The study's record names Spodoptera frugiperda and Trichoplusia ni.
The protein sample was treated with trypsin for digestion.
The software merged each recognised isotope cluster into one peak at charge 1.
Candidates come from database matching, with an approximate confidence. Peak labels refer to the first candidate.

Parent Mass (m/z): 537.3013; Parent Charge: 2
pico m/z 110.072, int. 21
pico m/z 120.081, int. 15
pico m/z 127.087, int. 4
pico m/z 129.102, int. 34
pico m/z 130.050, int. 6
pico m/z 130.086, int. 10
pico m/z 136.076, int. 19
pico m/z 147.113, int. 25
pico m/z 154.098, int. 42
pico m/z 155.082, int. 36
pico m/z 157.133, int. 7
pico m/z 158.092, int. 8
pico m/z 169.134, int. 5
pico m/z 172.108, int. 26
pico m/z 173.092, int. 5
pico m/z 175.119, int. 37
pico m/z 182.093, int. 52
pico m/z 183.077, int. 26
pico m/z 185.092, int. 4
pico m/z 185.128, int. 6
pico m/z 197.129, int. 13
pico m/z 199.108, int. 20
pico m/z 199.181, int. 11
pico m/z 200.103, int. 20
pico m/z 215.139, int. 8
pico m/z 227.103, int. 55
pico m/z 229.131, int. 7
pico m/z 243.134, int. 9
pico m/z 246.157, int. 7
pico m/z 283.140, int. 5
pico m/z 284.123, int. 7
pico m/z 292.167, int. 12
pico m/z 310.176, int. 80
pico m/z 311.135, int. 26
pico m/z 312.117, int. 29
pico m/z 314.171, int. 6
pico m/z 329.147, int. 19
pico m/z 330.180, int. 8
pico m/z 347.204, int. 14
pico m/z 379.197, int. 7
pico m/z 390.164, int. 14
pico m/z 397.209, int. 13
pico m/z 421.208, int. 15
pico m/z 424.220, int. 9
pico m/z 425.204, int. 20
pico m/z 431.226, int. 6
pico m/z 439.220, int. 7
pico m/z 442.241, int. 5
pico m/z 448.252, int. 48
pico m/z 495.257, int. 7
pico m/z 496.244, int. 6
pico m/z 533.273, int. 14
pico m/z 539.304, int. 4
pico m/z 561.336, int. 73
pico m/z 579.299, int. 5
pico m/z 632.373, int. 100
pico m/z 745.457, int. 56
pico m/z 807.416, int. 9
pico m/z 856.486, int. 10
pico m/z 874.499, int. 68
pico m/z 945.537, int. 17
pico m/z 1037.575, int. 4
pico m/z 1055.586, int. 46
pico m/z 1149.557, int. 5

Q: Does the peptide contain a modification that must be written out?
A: None to report.

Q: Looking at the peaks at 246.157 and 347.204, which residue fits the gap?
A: That is a gap of 101.047, so it matches threonine (T) (residue mass 101.048).

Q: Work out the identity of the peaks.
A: 175.119 y_1, 246.157 y_2, 347.204 y_3, 448.252 y_4, 561.336 y_5, 632.373 y_6, 745.457 y_7, 874.499 y_8, 945.537 y_9, 200.103 b_2, 329.147 b_3, 158.092 y_1-NH3, 229.131 y_2-NH3, 330.180 y_3-NH3, 431.226 y_4-NH3, 856.486 y_8-H2O, 182.093 b_2-H2O, 183.077 b_2-NH3, 311.135 b_3-H2O, 312.117 b_3-NH3, 424.220 b_4-H2O, 425.204 b_4-NH3, 495.257 b_5-H2O, 496.244 b_5-NH3, 172.108 a_2, 155.082 internal TA-H2O, 157.133 internal LA-CO, 173.092 internal TA, 185.128 internal LA, 197.129 internal LT-H2O, 215.139 internal LT, 243.134 internal EL, 314.171 internal AEL

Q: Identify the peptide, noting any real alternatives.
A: QAELALTTAR
Confidence: 99%